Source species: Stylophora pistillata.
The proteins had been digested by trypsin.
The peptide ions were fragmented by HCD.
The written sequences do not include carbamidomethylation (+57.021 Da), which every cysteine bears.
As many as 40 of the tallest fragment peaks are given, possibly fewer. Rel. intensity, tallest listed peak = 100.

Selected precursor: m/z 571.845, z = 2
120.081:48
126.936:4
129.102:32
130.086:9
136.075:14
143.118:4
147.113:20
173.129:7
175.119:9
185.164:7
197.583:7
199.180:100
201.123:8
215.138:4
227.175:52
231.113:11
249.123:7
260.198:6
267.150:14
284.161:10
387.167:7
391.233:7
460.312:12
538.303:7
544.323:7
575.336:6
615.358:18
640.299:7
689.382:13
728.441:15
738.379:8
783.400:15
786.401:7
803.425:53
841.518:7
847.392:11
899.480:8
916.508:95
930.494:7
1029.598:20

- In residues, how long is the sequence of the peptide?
  It contains 10 residues.

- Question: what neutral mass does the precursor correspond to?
  Result 1141.675 Da; calc: (m/z − 1.00728) × 2.

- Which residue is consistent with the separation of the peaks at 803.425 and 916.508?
  The step is 113.083; leucine or isoleucine (L/I) has residue mass 113.084 and matches it.

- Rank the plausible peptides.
  ILLNNDSLLK
Confidence: very high

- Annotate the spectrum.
  y1 at 147.113, y2 at 260.198, y4 at 460.312, y5 at 575.336, y6 at 689.382, y7 at 803.425, y8 at 916.508, y9 at 1029.598, b2 at 227.175, y1-H2O at 129.102, y1-NH3 at 130.086, y7-NH3 at 786.401, y8-NH3 at 899.480, a2 at 199.180, int(SL-CO) at 173.129, int(SL) at 201.123

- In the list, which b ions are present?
  b2.

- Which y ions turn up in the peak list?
  y1, y2, y4, y5, y6, y7, y8 and y9.